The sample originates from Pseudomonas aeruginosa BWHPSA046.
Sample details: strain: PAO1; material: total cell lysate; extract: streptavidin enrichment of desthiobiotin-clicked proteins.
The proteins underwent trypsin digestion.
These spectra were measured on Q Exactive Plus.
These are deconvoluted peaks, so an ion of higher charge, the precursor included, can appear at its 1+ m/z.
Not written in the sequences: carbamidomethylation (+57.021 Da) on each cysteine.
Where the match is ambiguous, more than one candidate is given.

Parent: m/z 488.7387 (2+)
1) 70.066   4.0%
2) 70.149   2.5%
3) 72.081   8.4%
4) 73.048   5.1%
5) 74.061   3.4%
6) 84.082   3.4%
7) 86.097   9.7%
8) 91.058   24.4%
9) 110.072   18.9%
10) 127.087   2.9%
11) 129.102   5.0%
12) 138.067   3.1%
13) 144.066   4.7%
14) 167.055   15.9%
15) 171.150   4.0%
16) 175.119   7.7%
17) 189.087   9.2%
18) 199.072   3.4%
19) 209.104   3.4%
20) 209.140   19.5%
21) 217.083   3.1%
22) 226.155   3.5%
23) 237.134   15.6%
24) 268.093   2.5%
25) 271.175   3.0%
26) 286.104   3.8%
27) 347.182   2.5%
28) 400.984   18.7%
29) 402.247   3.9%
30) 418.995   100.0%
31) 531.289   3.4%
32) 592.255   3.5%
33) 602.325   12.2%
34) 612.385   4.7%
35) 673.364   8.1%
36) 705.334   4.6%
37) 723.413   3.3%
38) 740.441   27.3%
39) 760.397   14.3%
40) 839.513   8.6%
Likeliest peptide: DTSAAEINR
Estimated probability: 99%
Modified residues: none; Elemental formula: C38H65N13O17; Calculated monoisotopic mass: 975.4621 Da; Mass error: +0.7 ppm; Explained intensity: 20%; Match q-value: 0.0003; Residues the ladder does not order: D1-T2, I7-N8
Marked peaks:
  74.06 T immonium
  86.10 L/I immonium
  175.12 y1
  189.09 a2
  199.07 b2-H2O
  217.08 b2
  286.10 b3-H2O
  402.25 y3
  531.29 y4
  602.33 y5
  673.36 y6
  760.40 y7